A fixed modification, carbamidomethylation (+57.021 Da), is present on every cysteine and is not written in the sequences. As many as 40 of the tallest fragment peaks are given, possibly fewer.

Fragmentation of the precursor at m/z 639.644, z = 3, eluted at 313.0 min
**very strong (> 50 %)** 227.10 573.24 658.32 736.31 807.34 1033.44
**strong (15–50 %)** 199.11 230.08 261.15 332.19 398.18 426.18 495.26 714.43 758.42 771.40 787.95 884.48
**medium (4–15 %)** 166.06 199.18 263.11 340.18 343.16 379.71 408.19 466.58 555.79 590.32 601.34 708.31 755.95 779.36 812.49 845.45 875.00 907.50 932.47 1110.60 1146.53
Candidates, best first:
- [Formyl]-HPYFYAPELLYYANK	high, 85%
Calculated mass: 1915.9145 Da; Intensity explained: 75%; Cleavages seen: 12 of 14; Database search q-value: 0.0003; Protein match: Albumin (ALB, P02769); Location: 169-183
Ion assignments: 166.06: b1, 199.11: internal-PE-CO, 227.10: internal-PE, 261.15: y2, 263.11: b2, 332.19: y3, 398.18: a3, 408.19: internal-PYF, 426.18: b3, 495.26: y4, 555.79: y9++, 573.24: b4, 658.32: y5, 708.31: a5, 736.31: b5, 771.40: y6, 807.34: b6, 884.48: y7, 1033.44: b8, 1146.53: b9

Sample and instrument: Taxon: Homo sapiens. Sample conditions: strain: adipose tissue-derived mesenchymal stem cells (passage 4); material: small extracellular vesicles from culture supernatant; treatment: none (control); medium: serum-free advanced DMEM with GlutaMAX; time: 48 h conditioning; extract: ultracentrifugation-enriched small extracellular vesicles, tryptic digest. The peptides come from proteins digested with trypsin. Measurements were performed with Q Exactive HF as the instrument.